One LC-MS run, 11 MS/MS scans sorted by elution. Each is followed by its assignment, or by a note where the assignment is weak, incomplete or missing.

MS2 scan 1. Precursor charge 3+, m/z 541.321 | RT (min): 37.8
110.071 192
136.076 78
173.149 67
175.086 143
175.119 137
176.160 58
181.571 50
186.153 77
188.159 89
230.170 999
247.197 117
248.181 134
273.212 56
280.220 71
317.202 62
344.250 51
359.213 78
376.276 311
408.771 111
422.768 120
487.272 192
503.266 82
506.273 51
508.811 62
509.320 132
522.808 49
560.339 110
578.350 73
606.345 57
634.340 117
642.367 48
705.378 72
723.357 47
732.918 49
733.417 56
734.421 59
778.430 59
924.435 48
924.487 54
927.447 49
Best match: [TMT6plex]-K[TMT6plex]QEAEW[Oxidation]K[TMT6plex], 40%
Identified fragments: 230.170 whole tag, 376.276 y1+, 422.768 b3++, 522.808 b5++, 560.339 y2-H2O+, 578.350 y2+, 778.430 y4+

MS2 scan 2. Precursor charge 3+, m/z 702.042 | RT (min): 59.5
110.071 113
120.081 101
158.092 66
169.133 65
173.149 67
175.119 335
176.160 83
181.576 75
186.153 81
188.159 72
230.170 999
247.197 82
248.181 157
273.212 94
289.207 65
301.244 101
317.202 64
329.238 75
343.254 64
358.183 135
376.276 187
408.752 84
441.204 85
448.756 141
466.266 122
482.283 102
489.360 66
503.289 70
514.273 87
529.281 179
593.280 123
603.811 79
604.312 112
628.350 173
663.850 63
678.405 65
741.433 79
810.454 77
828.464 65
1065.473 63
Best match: [TMT6plex]-SM[Oxidation]EVLSVTDGGSPVPARR via the M+1 peak, 60%
Identified fragments: 158.092 y1-NH3+, 175.119 y1+, 230.170 whole tag, 289.207 a1+, 317.202 b1+, 448.756 y9++, 482.283 y4-NH3+, 529.281 b3-CH4SO+, 593.280 b3+, 628.350 b4-CH4SO+, 678.405 y6-NH3+, 741.433 b5-CH4SO+, 828.464 b6-CH4SO+

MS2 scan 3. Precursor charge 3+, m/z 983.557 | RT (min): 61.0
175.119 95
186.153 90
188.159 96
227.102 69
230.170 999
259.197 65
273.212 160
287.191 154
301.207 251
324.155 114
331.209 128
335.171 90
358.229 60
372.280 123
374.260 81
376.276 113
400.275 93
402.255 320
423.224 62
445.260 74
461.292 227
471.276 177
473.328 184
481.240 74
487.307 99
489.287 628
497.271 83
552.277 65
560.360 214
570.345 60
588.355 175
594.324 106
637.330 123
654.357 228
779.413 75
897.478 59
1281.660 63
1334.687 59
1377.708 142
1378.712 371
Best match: [TMT6plex]-GLSYETTESPRPVGQVADK[TMT6plex]PK[TMT6plex] via the M+2 peak, 80%
Identified fragments: 230.170 whole tag, 259.197 a1+, 287.191 b1+, 372.280 a2+, 376.276 y1+, 400.275 b2+, 473.328 y2+, 487.307 b3+, 779.413 b5+

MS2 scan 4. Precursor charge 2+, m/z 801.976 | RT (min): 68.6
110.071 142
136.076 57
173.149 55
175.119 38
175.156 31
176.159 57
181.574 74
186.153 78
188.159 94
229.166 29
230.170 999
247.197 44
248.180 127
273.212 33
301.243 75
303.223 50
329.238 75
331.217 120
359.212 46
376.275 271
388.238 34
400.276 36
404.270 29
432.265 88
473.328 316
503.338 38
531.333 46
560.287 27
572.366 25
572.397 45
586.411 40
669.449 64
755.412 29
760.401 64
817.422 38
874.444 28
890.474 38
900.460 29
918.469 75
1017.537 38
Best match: [TMT6plex]-TTVNN[Deamidated]GTVLPK[TMT6plex], 90%; [TMT6plex]-TTVN[Deamidated]NGTVLPK[TMT6plex], 10%
The doubt is over which residue is modified.
Identified fragments for the first candidate: 230.170 whole tag, 303.223 a1+, 331.217 b1+, 376.275 y1+, 404.270 a2+, 432.265 b2+, 473.328 y2+, 503.338 a3+, 531.333 b3+, 586.411 y3+, 760.401 b5+, 817.422 b6+, 890.474 a7+, 900.460 b7-H2O+, 918.469 b7+, 1017.537 b8+

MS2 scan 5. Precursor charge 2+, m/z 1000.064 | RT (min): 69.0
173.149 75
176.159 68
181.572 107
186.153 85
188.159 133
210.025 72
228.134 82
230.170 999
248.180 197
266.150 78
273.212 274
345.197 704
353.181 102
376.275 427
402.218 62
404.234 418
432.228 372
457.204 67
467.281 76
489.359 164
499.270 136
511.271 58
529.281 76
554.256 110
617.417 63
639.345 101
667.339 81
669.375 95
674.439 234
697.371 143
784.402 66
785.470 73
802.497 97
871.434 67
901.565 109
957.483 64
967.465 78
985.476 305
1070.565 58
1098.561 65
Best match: [TMT6plex]-DSPPASSNIVQGQIK[TMT6plex], 75%
Identified fragments: 228.134 int. NI, 230.170 whole tag, 266.150 int. PPA, 345.197 b1+, 353.181 int. SPPA, 376.275 y1+, 404.234 a2+, 432.228 b2+, 457.204 int. PASSN, 489.359 y2+, 511.271 b3-H2O+, 529.281 b3+, 554.256 int. PPASSN, 617.417 y3+, 669.375 a5+, 674.439 y4+, 697.371 b5+, 784.402 b6+, 785.470 y5-NH3+, 802.497 y5+, 871.434 b7+, 901.565 y6+, 957.483 a8+, 967.465 b8-H2O+, 985.476 b8+, 1070.565 a9+, 1098.561 b9+

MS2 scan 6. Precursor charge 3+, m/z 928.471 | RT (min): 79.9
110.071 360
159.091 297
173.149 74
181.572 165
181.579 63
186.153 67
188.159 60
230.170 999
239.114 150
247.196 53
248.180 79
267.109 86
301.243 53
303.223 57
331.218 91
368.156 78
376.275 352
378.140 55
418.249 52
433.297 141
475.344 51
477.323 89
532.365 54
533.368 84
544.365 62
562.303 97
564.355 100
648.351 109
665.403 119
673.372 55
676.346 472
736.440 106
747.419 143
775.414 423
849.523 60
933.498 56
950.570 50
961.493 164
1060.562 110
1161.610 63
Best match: [TMT6plex]-TSSGNVWVTHEEM[Oxidation]ETLATSTK[TMT6plex] via the M+1 peak, 95%
Identified fragments: 110.071 imm. H, 159.091 imm. W, 230.170 whole tag, 239.114 int. TH, 267.109 int. HE, 303.223 a1+, 331.218 b1+, 368.156 int. THE, 376.275 y1+, 418.249 b2+, 477.323 y2+, 562.303 b4+, 564.355 y3+, 648.351 a5+, 665.403 y4+, 676.346 b5+, 736.440 y5+, 747.419 a6+, 775.414 b6+, 849.523 y6+, 933.498 a7+, 950.570 y7+, 961.493 b7+, 1060.562 b8+, 1161.610 b9+

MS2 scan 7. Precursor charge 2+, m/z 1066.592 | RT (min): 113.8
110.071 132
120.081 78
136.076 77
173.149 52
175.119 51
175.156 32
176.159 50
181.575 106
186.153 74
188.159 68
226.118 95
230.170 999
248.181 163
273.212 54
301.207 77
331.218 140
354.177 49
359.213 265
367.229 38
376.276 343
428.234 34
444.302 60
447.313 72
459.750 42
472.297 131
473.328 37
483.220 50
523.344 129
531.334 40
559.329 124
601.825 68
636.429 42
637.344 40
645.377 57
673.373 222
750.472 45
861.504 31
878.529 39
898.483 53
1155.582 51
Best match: [TMT6plex]-Q[Deamidated]LSNPQQEVQNIFK[TMT6plex], 99%
Identified fragments: 120.081 imm. F, 226.118 int. PQ, 230.170 whole tag, 331.218 a1+, 354.177 int. PQQ, 359.213 b1+, 376.276 y1+, 444.302 a2+, 472.297 b2+, 483.220 int. PQQE, 523.344 y2+, 531.334 a3+, 559.329 b3+, 636.429 y3+, 645.377 a4+, 673.373 b4+, 750.472 y4+, 861.504 y5-NH3+, 878.529 y5+, 898.483 b6+, 1155.582 b8+

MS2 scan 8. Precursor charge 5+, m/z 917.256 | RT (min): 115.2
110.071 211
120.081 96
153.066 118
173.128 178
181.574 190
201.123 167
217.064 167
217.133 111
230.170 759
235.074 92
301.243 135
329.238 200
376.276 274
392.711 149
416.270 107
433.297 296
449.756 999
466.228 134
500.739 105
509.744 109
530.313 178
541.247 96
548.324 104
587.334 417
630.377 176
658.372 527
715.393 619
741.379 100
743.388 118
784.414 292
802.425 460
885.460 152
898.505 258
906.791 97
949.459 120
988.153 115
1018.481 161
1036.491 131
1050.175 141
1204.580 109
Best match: [TMT6plex]-VSNGAGSM[Oxidation]SVSLVADENPFAQGALRSEDC[Carbamidomethyl]FILDHGRDGK[TMT6plex] via the M+1 peak, 90%
Identified fragments: 110.071 imm. H, 120.081 imm. F, 173.128 int. SL-CO, 201.123 int. SL, 217.064 int. SM[Oxidation]-H2O, 230.170 whole tag, 235.074 int. SM[Oxidation], 301.243 a1+, 329.238 b1+, 376.276 y1+, 416.270 b2+, 433.297 y2+, 449.756 y6++, 530.313 b3+, 548.324 y3+, 587.334 b4+, 630.377 a5+, 658.372 b5+, 715.393 b6+, 784.414 b7-H2O+, 802.425 b7+, 885.460 b8-CH4SO+, 898.505 y6+, 906.791 y22+++, 949.459 b8+, 1018.481 b9-H2O+, 1036.491 b9+, 1204.580 b11-H2O+

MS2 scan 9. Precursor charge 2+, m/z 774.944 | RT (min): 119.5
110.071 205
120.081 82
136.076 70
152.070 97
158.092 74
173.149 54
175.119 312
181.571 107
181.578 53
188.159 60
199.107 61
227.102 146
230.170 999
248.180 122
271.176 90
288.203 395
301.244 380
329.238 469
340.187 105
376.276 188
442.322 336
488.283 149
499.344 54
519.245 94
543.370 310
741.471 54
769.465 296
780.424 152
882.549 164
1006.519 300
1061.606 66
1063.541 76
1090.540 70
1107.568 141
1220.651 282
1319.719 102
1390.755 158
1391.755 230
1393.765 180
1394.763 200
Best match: unidentified

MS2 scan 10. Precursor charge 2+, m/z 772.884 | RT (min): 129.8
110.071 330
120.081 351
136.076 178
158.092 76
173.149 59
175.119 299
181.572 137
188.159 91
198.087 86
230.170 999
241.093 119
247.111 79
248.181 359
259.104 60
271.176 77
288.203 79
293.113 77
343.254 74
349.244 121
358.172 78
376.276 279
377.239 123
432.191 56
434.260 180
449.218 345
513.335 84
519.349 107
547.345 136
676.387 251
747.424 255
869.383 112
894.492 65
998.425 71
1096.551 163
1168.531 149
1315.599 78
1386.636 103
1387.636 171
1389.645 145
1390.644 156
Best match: no confident match

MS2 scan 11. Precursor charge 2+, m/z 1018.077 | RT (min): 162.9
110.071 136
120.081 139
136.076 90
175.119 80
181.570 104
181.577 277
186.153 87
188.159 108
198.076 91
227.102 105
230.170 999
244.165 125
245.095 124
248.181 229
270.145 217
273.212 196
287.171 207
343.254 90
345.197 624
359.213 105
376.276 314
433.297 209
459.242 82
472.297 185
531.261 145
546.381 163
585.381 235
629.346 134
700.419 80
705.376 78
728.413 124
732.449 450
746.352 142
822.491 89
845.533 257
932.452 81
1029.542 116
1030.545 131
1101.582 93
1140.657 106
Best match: [TMT6plex]-N[Deamidated]GGLGVVSDAIFELGK[TMT6plex], 99%
Identified fragments: 120.081 imm. F, 230.170 whole tag, 345.197 b1+, 376.276 y1+, 433.297 y2+, 459.242 b3+, 546.381 y3+, 629.346 b5+, 700.419 a6+, 728.413 b6+, 822.491 y5+, 1029.542 b9+, 1030.545 b9+ isotope

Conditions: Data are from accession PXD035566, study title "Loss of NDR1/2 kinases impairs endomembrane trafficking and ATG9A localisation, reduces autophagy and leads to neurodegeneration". The sample was obtained from Mus musculus. The sample: strain: C57BL/6J background; material: hippocampus; time: postnatal day 20; extract: total proteome (phospho-enrichment flow-through), high-pH reversed-phase fraction; tmt mix: 5 control and 5 Ndr1/2 double knockout hippocampi; fraction: high-pH fraction 4. The peptides result from digestion with trypsin. Instrument: Orbitrap Eclipse; fragmentation: HCD.